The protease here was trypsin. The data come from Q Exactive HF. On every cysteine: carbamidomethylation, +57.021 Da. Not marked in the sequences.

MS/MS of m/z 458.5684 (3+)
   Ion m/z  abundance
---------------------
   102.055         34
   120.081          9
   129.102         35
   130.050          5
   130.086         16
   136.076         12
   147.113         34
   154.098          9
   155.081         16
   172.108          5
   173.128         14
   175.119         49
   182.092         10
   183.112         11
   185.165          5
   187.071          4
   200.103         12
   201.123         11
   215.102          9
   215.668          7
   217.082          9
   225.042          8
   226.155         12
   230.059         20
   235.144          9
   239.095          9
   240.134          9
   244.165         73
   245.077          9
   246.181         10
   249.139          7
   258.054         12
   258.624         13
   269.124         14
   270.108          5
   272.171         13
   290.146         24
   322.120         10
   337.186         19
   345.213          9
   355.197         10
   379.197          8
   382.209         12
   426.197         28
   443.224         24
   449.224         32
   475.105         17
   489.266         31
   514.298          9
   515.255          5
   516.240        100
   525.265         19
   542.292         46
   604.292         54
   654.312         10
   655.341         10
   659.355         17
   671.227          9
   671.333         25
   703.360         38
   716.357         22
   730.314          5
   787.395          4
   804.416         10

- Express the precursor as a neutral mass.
  The m/z less the proton mass (1.00728), all multiplied by 3, is 1372.683 Da.

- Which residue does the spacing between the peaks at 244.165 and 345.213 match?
  The spacing comes out at 101.048. That corresponds to threonine (T), residue mass 101.048.

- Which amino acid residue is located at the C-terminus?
  That is lysine (K).

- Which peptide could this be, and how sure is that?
  KAENVEVDGSTPK, 0.99

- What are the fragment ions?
  - imm E, 102.055
- y1-H2O, 129.102
- y1-NH3, 130.086
- y1, 147.113
- b2-NH3, 183.112
- y2-H2O, 226.155
- y2, 244.165
- y3, 345.213
- b4-NH3, 426.197
- b4, 443.224
- y5, 489.266
- a5, 514.298
- b5-NH3, 525.265
- b5, 542.292
- y6, 604.292
- b6-NH3, 654.312
- b6, 671.333
- y7, 703.360

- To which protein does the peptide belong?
  Peptidyl-prolyl cis-trans isomerase (PPIB, A0A2B4T1D4), residues 181 to 193.

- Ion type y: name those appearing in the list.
  y1, y2, y3, y5, y6 and y7.

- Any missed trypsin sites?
  The enzyme failed to cut after K1, giving a count of 1.